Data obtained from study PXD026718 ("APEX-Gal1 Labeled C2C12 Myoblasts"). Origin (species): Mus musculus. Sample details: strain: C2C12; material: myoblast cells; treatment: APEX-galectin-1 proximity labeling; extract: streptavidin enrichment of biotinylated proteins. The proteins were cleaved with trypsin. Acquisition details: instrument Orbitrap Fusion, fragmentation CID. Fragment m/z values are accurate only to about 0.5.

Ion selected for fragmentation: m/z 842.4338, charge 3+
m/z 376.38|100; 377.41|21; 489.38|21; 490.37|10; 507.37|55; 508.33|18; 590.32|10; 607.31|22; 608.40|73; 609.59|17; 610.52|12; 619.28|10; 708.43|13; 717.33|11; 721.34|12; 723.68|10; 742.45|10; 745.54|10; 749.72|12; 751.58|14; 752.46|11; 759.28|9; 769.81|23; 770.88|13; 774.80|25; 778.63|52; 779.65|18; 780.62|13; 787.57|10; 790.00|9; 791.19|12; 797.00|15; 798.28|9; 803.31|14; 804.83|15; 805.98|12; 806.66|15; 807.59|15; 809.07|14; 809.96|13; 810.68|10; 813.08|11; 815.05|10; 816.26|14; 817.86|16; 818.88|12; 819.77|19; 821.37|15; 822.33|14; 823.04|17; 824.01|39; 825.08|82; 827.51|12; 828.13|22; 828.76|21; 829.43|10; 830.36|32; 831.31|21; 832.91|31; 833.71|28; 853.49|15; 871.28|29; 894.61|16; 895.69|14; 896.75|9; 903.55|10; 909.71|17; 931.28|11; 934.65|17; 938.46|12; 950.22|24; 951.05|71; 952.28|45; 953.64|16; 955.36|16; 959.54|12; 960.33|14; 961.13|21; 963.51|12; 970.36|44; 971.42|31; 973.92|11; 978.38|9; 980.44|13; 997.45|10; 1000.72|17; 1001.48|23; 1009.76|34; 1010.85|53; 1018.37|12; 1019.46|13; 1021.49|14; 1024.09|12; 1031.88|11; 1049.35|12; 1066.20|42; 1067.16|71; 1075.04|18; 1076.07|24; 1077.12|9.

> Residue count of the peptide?
Residue count: 21.

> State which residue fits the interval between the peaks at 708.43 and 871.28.
A gap of 162.85 fits tyrosine (Y), residue mass 163.06.

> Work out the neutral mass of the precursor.
With 1.00728 as the proton mass, (m/z − 1.00728) × 3 = 2524.280 Da.

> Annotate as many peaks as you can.
* 376.38 = y1+
* 608.40 = y3+
* 507.37 = y2+
* 778.63 = y12++
* 970.36 = b9+
* 1009.76 = y16++
* 971.42 = b9+ isotope
* 871.28 = b8+
* 828.13 = y13++
* 607.31 = b6+
* 377.41 = y1+ isotope
* 909.71 = y14++
* 609.59 = y3+ isotope
* 960.33 = y15++
* 708.43 = b7+

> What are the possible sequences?
DGTYAVTYVPLTAGMYTLTMK[TMT6plex] (0.99)